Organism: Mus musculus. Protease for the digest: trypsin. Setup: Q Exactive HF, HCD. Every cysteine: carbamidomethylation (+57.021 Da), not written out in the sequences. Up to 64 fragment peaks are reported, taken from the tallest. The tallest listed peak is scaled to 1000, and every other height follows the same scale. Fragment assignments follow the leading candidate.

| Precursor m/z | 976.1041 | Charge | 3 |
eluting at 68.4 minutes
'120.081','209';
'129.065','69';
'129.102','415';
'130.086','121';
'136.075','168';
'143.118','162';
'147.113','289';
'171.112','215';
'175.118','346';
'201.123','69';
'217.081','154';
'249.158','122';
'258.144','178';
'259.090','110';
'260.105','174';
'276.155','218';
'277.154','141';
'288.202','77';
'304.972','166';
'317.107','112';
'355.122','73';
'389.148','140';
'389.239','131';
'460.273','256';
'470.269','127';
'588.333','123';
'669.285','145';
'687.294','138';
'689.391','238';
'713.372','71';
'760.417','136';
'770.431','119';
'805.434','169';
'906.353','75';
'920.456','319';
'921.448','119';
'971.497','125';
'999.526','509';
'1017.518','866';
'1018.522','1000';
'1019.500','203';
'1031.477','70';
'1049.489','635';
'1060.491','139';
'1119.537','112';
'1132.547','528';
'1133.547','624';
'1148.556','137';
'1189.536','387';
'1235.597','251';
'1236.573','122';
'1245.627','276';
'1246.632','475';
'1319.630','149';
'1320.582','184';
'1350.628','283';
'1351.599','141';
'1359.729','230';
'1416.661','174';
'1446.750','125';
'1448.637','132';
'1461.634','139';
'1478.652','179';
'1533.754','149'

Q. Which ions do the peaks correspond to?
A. 147.113 y1+ | 276.155 y2+ | 389.239 y3+ | 460.273 y4+ | 588.333 y5+ | 689.391 y6+ | 760.417 y7+ | 920.456 y8+ | 1049.489 y9+ | 1148.556 y10+ | 1235.597 y11+ | 1350.628 y12+ | 171.112 b2+ | 713.372 b7+ | 1060.491 b10+ | 1189.536 b11+ | 1320.582 b12+ | 1448.637 b13+ | 129.102 y1-H2O+ | 130.086 y1-NH3+ | 258.144 y2-H2O+ | 1031.477 y9-H2O+ | 1461.634 y13-NH3+ | 143.118 a2+ | 389.148 internal-EMQ

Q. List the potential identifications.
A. AVIKN[+0.9840]ADMSEEMQQDSVECATQALEK - good, 90%

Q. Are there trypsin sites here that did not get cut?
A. Count: 1. Location: after K4.

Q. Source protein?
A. Dynein light chain 1, cytoplasmic (Dynll1, P63168), residues 6 to 31.

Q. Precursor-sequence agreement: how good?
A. We calculate m/z 976.1087, so the error is -4.7 ppm.

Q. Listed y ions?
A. y1, y2, y3, y4, y5, y6, y7, y8, y9, y10, y11 and y12.